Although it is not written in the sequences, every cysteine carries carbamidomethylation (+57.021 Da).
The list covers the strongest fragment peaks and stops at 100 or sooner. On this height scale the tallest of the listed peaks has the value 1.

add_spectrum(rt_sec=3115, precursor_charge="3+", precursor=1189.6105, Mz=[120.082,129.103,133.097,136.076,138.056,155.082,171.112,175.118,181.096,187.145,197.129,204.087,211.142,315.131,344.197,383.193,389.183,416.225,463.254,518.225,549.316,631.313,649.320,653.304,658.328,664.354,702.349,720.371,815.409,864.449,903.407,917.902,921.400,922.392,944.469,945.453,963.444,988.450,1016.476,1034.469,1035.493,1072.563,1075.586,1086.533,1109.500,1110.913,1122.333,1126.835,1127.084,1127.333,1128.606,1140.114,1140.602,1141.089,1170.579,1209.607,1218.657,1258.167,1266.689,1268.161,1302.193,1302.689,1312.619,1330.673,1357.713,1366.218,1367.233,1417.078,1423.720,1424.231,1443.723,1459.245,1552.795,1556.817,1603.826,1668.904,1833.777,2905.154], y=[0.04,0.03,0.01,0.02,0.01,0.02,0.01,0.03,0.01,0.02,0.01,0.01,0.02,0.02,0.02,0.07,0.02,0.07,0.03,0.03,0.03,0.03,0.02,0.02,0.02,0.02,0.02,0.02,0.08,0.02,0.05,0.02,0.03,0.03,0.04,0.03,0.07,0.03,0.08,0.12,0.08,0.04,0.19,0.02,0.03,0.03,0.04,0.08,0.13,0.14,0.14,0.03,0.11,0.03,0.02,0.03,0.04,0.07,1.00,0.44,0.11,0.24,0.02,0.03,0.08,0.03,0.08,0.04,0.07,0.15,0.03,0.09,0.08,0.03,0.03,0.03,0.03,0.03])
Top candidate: ITFTGEADQAPGVEPGDIVLLLQEKEHEVFQR isolated at M+1
P(correct): 90%
Close rivals: -
PTMs: none; Intensity explained: 56%; Bonds covered: 14 of 31; Species: Homo sapiens; Measured neutral mass: 3565.810 Da (M+1 peak)
Peak annotations:
- y22^2+, 1266.689
- b25-H2O^2+, 1302.689
- y18^2+, 1075.586
- y25^2+ 13C, 1424.231
- b10, 1034.469
- y23^2+, 1302.193
- y26^2+, 1459.245
- b10-H2O, 1016.476
- y24-NH3^2+, 1357.713
- y6, 815.409
- b9, 963.444
- int(PGVE), 383.193
- y22-NH3^2+, 1258.167
- y25^2+, 1423.720
- y8, 1072.563
- y7, 944.469
- immonium F, 120.082
- y19^2+, 1140.114
- y13, 1668.904
- y4, 549.316
- b6-H2O, 631.313
- b4, 463.254
- y24^2+, 1366.218
- y1, 175.118
- y10-NH3, 1312.619
- b6, 649.320
- b7-H2O, 702.349
- int(PG), 155.082
- b3-H2O, 344.197
- a2, 187.145
- int(ADQ), 315.131
- b2-H2O, 197.129

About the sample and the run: Species: Homo sapiens. The peptides result from digestion with trypsin. The technique used to fragment the peptides was HCD.